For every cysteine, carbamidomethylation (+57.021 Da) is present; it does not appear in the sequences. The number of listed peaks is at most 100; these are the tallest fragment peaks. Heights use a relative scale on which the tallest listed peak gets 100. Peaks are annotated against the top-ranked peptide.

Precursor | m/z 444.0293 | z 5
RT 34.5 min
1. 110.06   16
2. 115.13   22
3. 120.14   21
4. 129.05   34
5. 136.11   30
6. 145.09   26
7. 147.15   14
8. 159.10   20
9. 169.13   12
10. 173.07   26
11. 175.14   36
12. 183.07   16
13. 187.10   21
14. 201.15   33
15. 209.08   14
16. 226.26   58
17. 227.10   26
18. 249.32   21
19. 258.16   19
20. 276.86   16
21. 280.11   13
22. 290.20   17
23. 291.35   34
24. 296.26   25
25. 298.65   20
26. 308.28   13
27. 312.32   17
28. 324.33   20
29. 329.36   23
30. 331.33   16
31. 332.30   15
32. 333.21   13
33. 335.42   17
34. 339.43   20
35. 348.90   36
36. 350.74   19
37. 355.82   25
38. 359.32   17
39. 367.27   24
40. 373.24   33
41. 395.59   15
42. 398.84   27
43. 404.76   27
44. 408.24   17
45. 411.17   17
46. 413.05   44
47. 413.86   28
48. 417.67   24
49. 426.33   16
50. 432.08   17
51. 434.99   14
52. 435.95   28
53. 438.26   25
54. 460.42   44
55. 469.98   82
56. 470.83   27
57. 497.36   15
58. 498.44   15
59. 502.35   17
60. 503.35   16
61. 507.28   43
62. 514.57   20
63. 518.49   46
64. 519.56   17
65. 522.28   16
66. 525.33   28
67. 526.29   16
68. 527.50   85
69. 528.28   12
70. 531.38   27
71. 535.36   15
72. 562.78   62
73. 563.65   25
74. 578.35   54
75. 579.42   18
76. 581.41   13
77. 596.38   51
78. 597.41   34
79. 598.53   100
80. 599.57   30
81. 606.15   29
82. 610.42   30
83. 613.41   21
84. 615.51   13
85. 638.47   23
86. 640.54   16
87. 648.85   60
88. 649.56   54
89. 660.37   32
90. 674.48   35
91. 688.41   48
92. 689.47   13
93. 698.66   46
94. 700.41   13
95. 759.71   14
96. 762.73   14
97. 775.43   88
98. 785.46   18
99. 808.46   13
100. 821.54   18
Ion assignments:
y(1) 175.14
y(2) 331.33
y(4) 581.41
y(4)²⁺ 291.35
y(7)²⁺ 469.98
y(8)²⁺ 527.50
y(10)²⁺ 598.53
y(11)²⁺ 648.85
y(12)²⁺ 698.66
y(13)²⁺ 762.73
b(2) 159.10
b(3) 296.26
b(4) 367.27
b(5) 438.26
b(6) 525.33
b(7) 596.38
imm H 110.06
Putative peptide: ASHAASAPQVTAADIEDLHRR (prob. 99%)
PTMs: none | Elemental formula: C92H150N32O32 | Share of listed intensity explained: 25% | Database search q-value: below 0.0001 | From protein: IMC sub-compartment protein ISP1 (ISP1, A0A125YZB4) | Residues whose order the peaks leave open: A1-S2, I15-D17, L18-H19

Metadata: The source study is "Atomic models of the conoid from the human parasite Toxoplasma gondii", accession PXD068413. Species sampled: Toxoplasma gondii. The digestion used trypsin. MS/MS acquired on Orbitrap Eclipse. MS2 resolution: low (0.5 m/z tolerance).